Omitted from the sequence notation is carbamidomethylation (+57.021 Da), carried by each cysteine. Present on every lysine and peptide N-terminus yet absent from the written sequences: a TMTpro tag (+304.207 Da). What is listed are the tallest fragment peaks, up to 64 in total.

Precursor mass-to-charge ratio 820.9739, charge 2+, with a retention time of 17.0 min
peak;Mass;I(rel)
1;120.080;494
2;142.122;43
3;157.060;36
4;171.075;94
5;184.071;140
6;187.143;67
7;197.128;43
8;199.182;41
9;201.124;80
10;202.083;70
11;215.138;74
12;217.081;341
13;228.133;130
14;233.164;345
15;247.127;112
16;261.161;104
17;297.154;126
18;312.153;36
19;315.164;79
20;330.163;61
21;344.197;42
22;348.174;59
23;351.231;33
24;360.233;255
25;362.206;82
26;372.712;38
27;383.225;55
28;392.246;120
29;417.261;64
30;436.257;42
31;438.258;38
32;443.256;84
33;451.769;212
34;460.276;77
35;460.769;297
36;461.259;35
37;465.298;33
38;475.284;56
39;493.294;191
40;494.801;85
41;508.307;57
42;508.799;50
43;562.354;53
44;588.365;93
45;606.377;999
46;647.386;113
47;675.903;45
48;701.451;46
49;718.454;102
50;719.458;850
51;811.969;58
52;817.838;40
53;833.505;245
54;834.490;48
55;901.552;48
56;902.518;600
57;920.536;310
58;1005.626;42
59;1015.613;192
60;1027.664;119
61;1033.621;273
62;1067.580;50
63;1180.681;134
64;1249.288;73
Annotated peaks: {"y(2) +DL": 247.127, "y(3) +T": 348.174, "y(4) +L": 461.259, "b(1) +S": 392.246, "b(2) +T": 493.294, "b(3) +L": 606.377, "b(4) +I": 719.458, "b(5) +N": 833.505, "b(6) +S": 920.536, "b(7) +L": 1033.621, "b(8) +F": 1180.681, "y(3)-H2O": 330.163, "y(4)-H2O": 443.256, "b(2)-H2O": 475.284, "b(3)-H2O": 588.365, "b(4)-H2O": 701.451, "b(6)-H2O": 902.518, "b(7)-H2O": 1015.613, "a(2)": 465.298, "a(7)": 1005.626, "p-H2O^2": 811.969, "internal-NS-H2O": 184.071, "internal-TL-CO": 187.143, "internal-TL-H2O": 197.128, "internal-SL": 201.124, "internal-NS": 202.083, "internal-TL": 215.138, "internal-TD": 217.081, "internal-IN": 228.133, "internal-LF-CO": 233.164, "internal-LF": 261.161, "internal-INS-H2O": 297.154, "internal-INS": 315.164, "internal-FLT-H2O": 344.197, "internal-FLT": 362.206, "F immonium": 120.080}
Candidate: STLINSLFLTDL
Est. probability: 0.99
Precursor error: -1.5 ppm | Explained intensity: 75% | Backbone bonds with an ion: 10 of 11 | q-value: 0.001 | Peptide ends: one end was not made by the enzyme | Residues the ladder does not order: D11-L12

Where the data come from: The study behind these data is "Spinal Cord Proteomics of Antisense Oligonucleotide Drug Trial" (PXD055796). The analysed material came from Homo sapiens. Recorded for this sample: run type: fraction series; material: spinal cord tissue; extract: high-pH reversed-phase peptide fraction; fraction: 23. The digesting enzyme was trypsin. Acquisition details: instrument Orbitrap Astral, fragmentation HCD.